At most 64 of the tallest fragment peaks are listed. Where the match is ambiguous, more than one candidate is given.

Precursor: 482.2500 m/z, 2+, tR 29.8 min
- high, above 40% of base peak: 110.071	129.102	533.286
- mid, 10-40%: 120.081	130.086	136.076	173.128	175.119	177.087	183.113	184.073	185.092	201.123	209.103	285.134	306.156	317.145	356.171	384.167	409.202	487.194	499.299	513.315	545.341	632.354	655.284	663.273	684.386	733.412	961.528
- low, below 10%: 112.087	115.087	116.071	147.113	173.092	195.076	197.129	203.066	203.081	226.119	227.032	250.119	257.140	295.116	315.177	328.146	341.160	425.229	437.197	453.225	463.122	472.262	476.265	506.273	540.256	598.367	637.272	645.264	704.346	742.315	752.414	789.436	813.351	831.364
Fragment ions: 175.119 y1 | 476.265 y4 | 533.286 y5 | 632.354 y6 | 112.087 Imm-R-NH3
Peptide call: ETTVGVVCR [fairly confident]
Mods: none; Chemical formula: C39H70N12O14S; Mass error: -0.1 ppm; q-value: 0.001; Protein's organism: Homo sapiens

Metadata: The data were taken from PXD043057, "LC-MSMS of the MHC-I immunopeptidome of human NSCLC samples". Source species: Homo sapiens. The sample: material: lung tumor tissue; clinical group: non-small cell lung carcinoma; extract: MHC class I immunoprecipitation (W6/32), eluted peptides. A protease was not used on the sample before the peptides were measured. The data come from orbitrap.